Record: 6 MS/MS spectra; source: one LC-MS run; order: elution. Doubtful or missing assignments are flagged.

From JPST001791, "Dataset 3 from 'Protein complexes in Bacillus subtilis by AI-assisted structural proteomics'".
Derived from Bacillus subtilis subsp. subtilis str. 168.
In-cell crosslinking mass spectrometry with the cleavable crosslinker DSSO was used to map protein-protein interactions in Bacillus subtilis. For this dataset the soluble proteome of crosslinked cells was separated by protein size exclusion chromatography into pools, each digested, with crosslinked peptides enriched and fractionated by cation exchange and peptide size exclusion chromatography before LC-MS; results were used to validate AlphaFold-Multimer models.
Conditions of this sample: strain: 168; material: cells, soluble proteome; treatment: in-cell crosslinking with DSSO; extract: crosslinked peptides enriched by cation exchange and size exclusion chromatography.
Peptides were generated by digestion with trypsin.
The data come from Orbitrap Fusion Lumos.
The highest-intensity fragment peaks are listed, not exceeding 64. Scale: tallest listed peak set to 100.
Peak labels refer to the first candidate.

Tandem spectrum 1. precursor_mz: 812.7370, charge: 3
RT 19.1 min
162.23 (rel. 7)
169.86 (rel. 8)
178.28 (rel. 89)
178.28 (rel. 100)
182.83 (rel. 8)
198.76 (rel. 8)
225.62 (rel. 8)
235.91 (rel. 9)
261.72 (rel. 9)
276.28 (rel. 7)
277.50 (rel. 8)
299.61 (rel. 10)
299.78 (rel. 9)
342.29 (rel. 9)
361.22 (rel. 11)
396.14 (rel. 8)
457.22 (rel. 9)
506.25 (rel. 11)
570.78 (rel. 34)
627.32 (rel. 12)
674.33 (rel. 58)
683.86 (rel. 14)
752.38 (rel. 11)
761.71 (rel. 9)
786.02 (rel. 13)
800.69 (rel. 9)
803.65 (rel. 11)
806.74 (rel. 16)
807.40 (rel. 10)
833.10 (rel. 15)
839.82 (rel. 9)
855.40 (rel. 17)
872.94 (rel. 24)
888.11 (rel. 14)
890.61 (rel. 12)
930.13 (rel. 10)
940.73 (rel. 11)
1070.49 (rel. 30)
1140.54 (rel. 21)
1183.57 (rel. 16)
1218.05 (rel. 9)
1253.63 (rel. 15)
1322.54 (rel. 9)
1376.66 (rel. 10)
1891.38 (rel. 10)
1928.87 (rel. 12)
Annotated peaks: y10 = 1253.63 | b5 = 627.32 | b10 = 1183.57 | precursor-H2O(3+) = 806.74
Call: QLQEQQEALDEYIKDRSNTK (confidence 45%)

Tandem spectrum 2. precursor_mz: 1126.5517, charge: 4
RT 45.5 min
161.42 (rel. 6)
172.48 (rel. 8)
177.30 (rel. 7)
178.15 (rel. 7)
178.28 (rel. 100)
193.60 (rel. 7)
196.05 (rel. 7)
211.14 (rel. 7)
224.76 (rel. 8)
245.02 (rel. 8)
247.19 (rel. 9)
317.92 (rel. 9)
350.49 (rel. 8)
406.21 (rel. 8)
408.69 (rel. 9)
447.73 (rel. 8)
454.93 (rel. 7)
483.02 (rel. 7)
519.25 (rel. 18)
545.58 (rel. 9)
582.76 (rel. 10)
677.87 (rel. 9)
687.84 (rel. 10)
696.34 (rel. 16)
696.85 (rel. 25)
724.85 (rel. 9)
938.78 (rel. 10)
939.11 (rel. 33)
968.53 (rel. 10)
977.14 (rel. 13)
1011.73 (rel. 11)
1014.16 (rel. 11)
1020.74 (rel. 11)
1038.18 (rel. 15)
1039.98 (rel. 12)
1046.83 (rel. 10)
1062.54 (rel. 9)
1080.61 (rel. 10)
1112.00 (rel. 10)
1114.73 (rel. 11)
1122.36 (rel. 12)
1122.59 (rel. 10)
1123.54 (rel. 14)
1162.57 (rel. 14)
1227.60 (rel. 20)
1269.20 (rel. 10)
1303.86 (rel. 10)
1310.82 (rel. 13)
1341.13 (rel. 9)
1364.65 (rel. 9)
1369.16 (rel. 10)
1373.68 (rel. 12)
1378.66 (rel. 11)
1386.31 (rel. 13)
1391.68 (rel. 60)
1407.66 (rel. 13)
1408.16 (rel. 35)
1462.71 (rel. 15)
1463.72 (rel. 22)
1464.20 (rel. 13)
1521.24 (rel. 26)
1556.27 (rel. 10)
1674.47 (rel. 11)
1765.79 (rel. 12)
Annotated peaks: no ion series assigned
Call: no confident match

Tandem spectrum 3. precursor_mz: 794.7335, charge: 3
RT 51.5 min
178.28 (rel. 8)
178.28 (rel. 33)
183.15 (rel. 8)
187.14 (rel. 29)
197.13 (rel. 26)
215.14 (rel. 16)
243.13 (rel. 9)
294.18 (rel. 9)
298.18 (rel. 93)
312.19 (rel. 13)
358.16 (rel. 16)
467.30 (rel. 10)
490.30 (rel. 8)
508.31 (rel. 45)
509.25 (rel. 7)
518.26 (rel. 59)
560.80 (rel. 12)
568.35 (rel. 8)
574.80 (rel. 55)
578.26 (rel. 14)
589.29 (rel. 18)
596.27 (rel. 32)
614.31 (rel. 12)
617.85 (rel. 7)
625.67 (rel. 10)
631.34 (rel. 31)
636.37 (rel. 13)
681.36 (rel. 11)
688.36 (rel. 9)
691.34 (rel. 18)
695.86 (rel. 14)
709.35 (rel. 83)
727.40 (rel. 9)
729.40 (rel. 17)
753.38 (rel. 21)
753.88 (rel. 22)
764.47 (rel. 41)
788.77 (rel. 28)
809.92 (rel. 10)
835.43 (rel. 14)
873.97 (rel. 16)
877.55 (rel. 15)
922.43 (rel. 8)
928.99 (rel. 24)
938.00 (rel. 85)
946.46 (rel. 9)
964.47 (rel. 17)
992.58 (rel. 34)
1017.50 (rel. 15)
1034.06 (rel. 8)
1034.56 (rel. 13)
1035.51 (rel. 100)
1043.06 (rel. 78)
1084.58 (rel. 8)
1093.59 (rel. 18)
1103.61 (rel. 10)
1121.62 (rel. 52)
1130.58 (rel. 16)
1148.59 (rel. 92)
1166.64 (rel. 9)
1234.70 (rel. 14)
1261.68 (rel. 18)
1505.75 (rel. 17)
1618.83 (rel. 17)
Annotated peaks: y12(2+) = 688.36 | b15 = 1505.75 | b16 +L = 1618.83 | a2 = 183.15
Call: IPPLGDDEIGLAADQLNEM(ox)AKR (confidence 35%) / FETEALTYNELNQRANQLAR with an M+1 precursor (confidence 15%)
More than one peptide fits the precursor and some of the fragments.

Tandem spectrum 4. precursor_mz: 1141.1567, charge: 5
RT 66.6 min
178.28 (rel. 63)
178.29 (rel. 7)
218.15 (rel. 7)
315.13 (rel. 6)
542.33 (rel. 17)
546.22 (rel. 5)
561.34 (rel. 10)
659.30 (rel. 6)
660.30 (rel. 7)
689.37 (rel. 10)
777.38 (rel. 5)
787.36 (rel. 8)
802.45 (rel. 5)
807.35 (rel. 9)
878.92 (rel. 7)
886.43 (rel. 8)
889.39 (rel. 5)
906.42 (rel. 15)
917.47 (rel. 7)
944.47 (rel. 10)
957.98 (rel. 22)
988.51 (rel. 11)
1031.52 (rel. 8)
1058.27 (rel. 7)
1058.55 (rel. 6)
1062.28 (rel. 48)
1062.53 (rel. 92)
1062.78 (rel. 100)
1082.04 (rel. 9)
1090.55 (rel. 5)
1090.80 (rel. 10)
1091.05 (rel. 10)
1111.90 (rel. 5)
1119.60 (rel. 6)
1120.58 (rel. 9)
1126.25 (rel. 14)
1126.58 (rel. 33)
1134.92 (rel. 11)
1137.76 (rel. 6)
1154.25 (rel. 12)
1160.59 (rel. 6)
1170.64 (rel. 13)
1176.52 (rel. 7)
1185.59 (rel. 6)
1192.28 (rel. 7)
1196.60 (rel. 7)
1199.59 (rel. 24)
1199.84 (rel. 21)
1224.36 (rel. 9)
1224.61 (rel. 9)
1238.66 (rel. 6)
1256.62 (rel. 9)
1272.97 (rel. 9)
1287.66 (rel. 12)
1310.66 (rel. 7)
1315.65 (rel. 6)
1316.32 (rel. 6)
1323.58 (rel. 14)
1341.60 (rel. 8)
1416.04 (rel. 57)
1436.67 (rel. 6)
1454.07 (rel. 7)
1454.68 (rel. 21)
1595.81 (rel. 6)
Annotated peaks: no ion series assigned
Call: none found

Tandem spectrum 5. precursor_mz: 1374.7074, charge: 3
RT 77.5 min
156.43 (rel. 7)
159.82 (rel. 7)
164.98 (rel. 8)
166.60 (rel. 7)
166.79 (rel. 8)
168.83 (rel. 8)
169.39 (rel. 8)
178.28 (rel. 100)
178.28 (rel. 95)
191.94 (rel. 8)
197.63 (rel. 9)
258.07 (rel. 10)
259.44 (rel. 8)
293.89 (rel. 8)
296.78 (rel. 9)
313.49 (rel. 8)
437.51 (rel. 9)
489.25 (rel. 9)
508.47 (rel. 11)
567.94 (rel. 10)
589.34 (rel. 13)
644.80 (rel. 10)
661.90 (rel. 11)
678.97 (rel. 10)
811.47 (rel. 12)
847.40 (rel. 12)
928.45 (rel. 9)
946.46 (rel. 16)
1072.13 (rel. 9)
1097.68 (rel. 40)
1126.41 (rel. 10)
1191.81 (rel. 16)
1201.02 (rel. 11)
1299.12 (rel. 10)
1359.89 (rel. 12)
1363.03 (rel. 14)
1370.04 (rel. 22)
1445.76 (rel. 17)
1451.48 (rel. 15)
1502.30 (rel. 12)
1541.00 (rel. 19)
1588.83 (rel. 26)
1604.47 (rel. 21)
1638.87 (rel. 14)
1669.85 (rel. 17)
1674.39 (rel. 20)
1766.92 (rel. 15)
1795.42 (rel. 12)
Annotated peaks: y5 = 589.34 | y10 = 1097.68 | y29(2+) = 1588.83 | b8 = 847.40 | b9 +V = 946.46 | b9-H2O = 928.45
Call: LEQYGGQAVSSIEELM[+15.9949]ETC[+71.0371]DIVIATTGVPGLIKPAFVR (confidence 60%)

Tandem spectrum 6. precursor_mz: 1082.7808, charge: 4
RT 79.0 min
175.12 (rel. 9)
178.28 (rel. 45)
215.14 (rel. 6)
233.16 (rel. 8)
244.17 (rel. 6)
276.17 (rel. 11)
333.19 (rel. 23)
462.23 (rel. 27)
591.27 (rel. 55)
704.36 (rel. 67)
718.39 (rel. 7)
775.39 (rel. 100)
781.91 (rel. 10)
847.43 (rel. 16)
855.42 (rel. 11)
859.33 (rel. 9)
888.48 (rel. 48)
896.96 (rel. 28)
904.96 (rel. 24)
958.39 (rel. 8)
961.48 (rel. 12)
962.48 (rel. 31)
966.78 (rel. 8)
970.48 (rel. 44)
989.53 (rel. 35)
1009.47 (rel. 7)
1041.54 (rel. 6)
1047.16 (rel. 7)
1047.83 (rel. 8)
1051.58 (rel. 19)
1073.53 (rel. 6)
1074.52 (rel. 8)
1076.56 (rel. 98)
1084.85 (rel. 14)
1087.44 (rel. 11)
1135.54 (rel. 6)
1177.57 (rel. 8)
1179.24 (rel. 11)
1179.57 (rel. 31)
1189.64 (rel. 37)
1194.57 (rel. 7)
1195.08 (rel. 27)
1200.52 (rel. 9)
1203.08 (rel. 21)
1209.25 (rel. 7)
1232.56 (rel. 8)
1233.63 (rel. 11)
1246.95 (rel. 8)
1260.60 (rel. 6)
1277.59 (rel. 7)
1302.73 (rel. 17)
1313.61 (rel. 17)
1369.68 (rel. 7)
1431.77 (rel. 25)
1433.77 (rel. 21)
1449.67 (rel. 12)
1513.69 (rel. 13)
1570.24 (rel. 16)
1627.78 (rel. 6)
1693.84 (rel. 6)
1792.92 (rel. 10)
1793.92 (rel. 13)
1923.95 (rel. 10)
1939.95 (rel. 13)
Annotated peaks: y1 +R = 175.12 | y2 +T = 276.17 | y3 +G = 333.19 | y4 +E = 462.23 | y5 +E = 591.27 | y6 +I = 704.36 | y7 +A = 775.39 | y8 +I = 888.48 | y9 +T = 989.53 | y10 +S = 1076.56 | y11 +I = 1189.64 | y12 +L = 1302.73 | y13 +E = 1431.77 | y22(2+) = 1195.08 | b10 = 1051.58 | b14 = 1433.77 | b15(2+) +E = 781.91 | b16 +M = 1693.84 | b16(2+) = 847.43 | b17 +V = 1792.92 | b17(2+) = 896.96 | b18 +M(ox) = 1939.95 | b18(2+) = 970.48 | b28(2+) = 1513.69 | b29(2+) +L = 1570.24 | b18-H2O(2+) = 961.48 | int(TI) = 215.14 | b17 M+1 = 1793.92
Call: TTDVTGIIHLPEGVEMVM(ox)PGDNTEMNVELISTIAIEEGTR (confidence 55%) / TTDVTGIIHLPEGVEMVMPGDNTEM(ox)NVELISTIAIEEGTR (confidence 30%)
The doubt is over which residue is modified.